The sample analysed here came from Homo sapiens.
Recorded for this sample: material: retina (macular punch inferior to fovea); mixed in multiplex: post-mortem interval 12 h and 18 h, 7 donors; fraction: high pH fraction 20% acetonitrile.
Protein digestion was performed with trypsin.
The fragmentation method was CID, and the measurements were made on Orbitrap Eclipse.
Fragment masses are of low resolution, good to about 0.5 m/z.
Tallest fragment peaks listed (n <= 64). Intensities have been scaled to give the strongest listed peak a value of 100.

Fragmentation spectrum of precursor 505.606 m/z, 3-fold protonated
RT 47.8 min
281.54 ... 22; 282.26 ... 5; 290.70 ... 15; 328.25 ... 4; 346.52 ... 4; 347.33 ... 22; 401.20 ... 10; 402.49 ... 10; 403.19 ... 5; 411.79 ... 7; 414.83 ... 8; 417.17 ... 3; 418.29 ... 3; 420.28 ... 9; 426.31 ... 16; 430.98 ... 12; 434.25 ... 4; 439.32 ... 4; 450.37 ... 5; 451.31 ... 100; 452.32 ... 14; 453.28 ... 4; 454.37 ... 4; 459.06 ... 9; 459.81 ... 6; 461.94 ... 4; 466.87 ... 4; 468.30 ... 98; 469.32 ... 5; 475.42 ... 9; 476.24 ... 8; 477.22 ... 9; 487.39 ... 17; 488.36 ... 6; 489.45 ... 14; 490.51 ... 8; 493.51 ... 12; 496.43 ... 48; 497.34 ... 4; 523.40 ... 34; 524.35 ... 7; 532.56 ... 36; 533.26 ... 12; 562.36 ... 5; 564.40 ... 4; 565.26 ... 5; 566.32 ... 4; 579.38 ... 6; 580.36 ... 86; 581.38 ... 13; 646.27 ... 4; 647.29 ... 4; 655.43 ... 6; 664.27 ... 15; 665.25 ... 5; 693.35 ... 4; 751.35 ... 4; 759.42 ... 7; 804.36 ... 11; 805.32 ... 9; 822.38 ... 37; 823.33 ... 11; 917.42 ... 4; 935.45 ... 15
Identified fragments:
290.70 y2++
347.33 y3++
411.79 b8++
426.31 y5++
434.25 y1-NH3
451.31 y1
452.32 y1 iso1
468.30 b9++
532.56 b10++
562.36 y2-H2O
565.26 b5
580.36 y2
581.38 y2 iso1
646.27 b6-H2O
647.29 b6-NH3
664.27 b6
665.25 b6 iso1
693.35 y3
751.35 b7
804.36 b8-H2O
822.38 b8
823.33 b8 iso1
917.42 b9-H2O
935.45 b9
Suggested sequence: FNTSDVSAIEK(+304.21)
Probability correct: 99%
Modified residues: a TMTpro tag on K11 | Organism: Homo sapiens | Observed mass: 1513.796 Da